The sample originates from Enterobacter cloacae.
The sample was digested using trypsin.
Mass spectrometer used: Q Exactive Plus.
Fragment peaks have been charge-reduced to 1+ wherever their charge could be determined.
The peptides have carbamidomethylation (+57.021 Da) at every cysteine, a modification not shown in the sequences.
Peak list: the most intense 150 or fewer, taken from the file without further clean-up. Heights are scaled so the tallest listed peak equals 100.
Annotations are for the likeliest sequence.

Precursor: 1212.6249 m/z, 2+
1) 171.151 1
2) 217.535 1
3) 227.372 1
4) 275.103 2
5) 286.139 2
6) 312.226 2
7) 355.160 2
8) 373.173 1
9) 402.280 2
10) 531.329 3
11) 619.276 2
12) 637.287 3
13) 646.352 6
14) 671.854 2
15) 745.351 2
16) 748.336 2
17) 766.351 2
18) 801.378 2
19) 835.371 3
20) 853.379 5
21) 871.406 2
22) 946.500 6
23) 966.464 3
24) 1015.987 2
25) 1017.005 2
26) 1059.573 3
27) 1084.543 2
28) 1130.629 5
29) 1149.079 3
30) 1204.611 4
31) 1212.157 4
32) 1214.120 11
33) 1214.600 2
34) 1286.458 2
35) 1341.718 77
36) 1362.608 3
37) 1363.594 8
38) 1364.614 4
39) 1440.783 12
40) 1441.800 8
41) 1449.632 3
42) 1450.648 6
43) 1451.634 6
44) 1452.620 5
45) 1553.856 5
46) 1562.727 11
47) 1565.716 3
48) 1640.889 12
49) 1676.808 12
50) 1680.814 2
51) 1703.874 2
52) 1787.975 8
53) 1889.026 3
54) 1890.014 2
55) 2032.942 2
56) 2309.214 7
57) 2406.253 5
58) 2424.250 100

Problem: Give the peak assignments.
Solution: 402.280 = y3 +VRK | 531.329 = y4 +E | 646.352 = y5 +D | 946.500 = y8 +GKD | 1059.573 = y9 +L | 1130.629 = y10 +A | 1341.718 = y12 +PN | 1440.783 = y13 +V | 1553.856 = y14 +I | 1640.889 = y15 +S | 1787.975 = y16 +F | 1889.026 = y17 +T | 2309.214 = y21 | 286.139 = b3 +DGI | 373.173 = b4 +S | 637.287 = b6 +YT | 355.160 = b4-18 | 619.276 = b6-18 | 766.351 = b7-18 | 853.379 = b8-18 | 966.464 = b9-18 | 2424.250 = precursor | 1890.014 = y17+i

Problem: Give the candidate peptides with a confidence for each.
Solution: DGISYTFSIVPNALGKDDEVRK
Posterior probability: 99%